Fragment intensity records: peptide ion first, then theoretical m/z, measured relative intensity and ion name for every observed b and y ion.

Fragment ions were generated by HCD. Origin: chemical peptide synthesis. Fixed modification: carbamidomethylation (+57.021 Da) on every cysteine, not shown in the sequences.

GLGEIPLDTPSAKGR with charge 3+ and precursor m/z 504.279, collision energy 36
171.113 290 (b2)
175.119 60 (y1)
228.134 200 (b3)
232.140 60 (y2)
308.182 140 (y6(2+))
357.177 190 (b4)
358.706 100 (y7(2+))
360.235 50 (y3)
416.220 50 (y8(2+))
431.272 50 (y4)
470.261 20 (b5)
472.762 100 (y9(2+))
518.305 130 (y5)
521.288 729 (y10(2+))
577.830 50 (y11(2+))
615.357 999 (y6)
642.351 20 (y12(2+))
716.405 539 (y7)
831.432 709 (y8)
944.516 260 (y9)
1041.569 370 (y10)

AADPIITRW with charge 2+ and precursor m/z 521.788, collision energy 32
143.081 310 (b2)
205.097 60 (y1)
258.108 220 (b3)
344.711 20 (y5(2+))
355.161 50 (b4)
361.198 40 (y2)
393.237 639 (y6(2+))
450.751 60 (y7(2+))
462.246 310 (y3)
468.245 20 (b5)
575.330 899 (y4)
688.414 410 (y5)
785.467 999 (y6)
838.478 10 (b8)
900.494 190 (y7)
971.531 20 (y8)

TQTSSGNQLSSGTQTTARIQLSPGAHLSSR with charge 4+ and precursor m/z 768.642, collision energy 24
230.114 655 (b2)
331.161 172 (b3)
412.722 172 (y8(2+))
418.193 34 (b4)
642.017 34 (y18(3+))
661.024 69 (y19(3+))
690.035 103 (y20(3+))
719.045 276 (y21(3+))
756.740 172 (y22(3+))
797.445 103 (y15(2+))
799.426 103 (y23(3+))
804.348 138 (b8)
824.437 172 (y8)
847.968 138 (y16(2+))
856.448 138 (y25(3+))
885.458 241 (y26(3+))
908.462 69 (b27(3+))
911.469 69 (y9)
911.998 103 (y17(2+))
914.469 379 (y27(3+))
917.432 69 (b9)
948.152 999 (y28(3+))
962.522 69 (y18(2+))
991.032 103 (y19(2+))
1024.553 34 (y10)
1034.548 172 (y20(2+))
1078.064 413 (y21(2+))
1134.606 138 (y22(2+))

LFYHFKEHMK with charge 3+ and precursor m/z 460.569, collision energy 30
147.113 180 (y1)
261.160 90 (b2)
278.153 180 (y2)
410.213 30 (y6(2+))
415.212 130 (y3)
478.742 839 (y7(2+))
544.255 130 (y4)
551.777 70 (b8(2+))
560.274 679 (y8(2+))
633.808 999 (y9(2+))
672.350 200 (y5)
819.418 529 (y6)
956.477 170 (y7)

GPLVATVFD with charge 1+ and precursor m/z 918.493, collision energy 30
155.081 400 (b2)
268.166 999 (b3)
281.113 450 (y2)
367.234 759 (b4)
438.271 390 (b5)
539.319 410 (b6)
638.387 210 (b7)

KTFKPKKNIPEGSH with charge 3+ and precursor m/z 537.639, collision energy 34
156.077 529 (y1)
230.150 50 (b2)
243.109 90 (y2)
263.616 120 (y5(2+))
300.130 200 (y3)
377.218 40 (b3)
429.173 70 (y4)
429.782 50 (b7(2+))
441.227 30 (y8(2+))
486.803 40 (b8(2+))
505.313 70 (b4)
526.226 999 (y5)
543.345 180 (b9(2+))
553.801 220 (y10(2+))
602.366 20 (b5)
617.849 100 (y11(2+))
639.310 80 (y6)
691.383 100 (y12(2+))
728.420 50 (b13(2+))
730.461 50 (b6)
741.907 220 (y13(2+))
753.353 80 (y7)
858.556 20 (b7)
881.448 60 (y8)
1009.543 10 (y9)
1085.683 30 (b9)
1106.595 170 (y10)

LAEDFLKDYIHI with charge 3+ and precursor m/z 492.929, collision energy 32
132.102 30 (y1)
185.128 290 (b2)
269.161 999 (y2)
314.171 20 (b3)
382.245 80 (y3)
394.719 60 (y6(2+))
429.198 30 (b4)
451.261 50 (y7(2+))
524.795 180 (y8(2+))
545.308 90 (y4)
548.271 80 (b9(2+))
576.266 80 (b5)
582.308 240 (y9(2+))
646.830 360 (y10(2+))
660.335 210 (y5)
673.343 40 (b11(2+))
682.348 819 (y11(2+))
788.430 340 (y6)
901.514 140 (y7)
932.472 10 (b8)
1048.583 40 (y8)
1095.536 240 (b9)
1163.609 70 (y9)